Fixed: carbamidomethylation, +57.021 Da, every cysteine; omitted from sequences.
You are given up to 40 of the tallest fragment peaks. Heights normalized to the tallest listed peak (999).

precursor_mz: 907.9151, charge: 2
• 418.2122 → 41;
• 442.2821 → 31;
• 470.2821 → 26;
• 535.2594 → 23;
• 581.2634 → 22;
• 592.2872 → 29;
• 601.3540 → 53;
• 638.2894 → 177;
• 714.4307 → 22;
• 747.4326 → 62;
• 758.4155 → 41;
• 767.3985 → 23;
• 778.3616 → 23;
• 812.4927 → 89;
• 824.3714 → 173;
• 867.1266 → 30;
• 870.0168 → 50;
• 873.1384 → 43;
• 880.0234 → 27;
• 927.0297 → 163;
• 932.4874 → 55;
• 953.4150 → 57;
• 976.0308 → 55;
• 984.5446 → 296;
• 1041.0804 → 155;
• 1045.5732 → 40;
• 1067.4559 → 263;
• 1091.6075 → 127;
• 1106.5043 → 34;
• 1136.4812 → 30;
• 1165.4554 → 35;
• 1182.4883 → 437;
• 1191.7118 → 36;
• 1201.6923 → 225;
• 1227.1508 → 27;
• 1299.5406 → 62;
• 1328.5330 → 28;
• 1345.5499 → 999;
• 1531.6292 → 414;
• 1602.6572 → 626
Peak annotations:
418.2122: y3
581.2634: y4
638.2894: y5
824.3714: y6
953.4150: y7
1067.4559: y8
1182.4883: y9
1345.5499: y10
1531.6292: y11
1602.6572: y12
470.2821: b4
1165.4554: y9-NH3
1328.5330: y10-NH3
442.2821: a4
Best candidate: VIAWYDNEWGYS[Formyl]QR
Match confidence: high, 85%
Modified residues: formylation on S12
Formula: C84H111N21O25
Precursor error: +5.3 ppm
Matched intensity: 65%
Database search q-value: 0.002
Order taken from the database: V1-I2, S12-R14

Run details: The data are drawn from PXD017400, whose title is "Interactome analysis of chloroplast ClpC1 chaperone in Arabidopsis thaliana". Sampled organism(s): Arabidopsis thaliana. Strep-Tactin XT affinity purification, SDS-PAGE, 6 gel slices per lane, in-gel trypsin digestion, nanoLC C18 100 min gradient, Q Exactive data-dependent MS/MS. Experimental condition: material: rosette leaf, StrepTactin affinity eluate. Proteolysis: trypsin. Tandem mass spectra were obtained on Q Exactive.